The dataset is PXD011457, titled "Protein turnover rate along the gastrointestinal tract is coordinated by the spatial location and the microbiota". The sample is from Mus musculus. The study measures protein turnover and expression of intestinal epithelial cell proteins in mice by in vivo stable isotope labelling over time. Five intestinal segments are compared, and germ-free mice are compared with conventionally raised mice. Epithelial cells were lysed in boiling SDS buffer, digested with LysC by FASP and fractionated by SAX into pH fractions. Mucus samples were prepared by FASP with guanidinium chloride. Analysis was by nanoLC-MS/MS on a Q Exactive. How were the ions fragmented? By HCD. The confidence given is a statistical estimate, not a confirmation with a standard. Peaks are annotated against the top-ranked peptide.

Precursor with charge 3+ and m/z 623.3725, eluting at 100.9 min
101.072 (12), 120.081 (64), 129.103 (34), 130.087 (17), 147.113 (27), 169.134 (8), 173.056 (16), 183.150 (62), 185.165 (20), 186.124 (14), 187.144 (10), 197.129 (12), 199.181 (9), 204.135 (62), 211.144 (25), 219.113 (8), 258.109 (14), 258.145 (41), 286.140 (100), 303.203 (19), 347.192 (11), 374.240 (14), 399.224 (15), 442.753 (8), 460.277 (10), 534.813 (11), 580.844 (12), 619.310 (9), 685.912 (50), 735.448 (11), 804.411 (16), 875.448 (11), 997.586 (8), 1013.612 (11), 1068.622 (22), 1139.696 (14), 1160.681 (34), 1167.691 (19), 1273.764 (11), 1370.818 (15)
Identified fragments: {"147.113": "y1 +K", "204.135": "y2 +G", "303.203": "y3 +V", "374.240": "y4 +A", "1013.612": "y9", "1160.681": "y10 +F", "580.844": "y10++", "1273.764": "y11 +I", "1370.818": "y12 +P", "685.912": "y12++", "735.448": "y13++ +V", "173.056": "b2 +DG", "286.140": "b3 +L", "399.224": "b4 +I", "129.103": "y1-H2O", "130.087": "y1-NH3", "186.124": "y2-H2O", "258.145": "a3", "169.134": "int. VP-CO", "183.150": "int. PI-CO", "197.129": "int. VP", "211.144": "int. PI", "258.109": "int. QE", "101.072": "imm Q", "120.081": "imm F"}
Potential peptides:
1) DGLIVPIFQERLLAVGK 99%
PTMs: none | Molecular formula: C87H146N22O23 | Monoisotopic mass: 1867.0931 Da | Mass error: +1.4 ppm | Explained intensity: 79% | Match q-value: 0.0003 | Measured neutral mass: 1867.096 Da | Stretches of unproven order: D1-G2, Q9-L13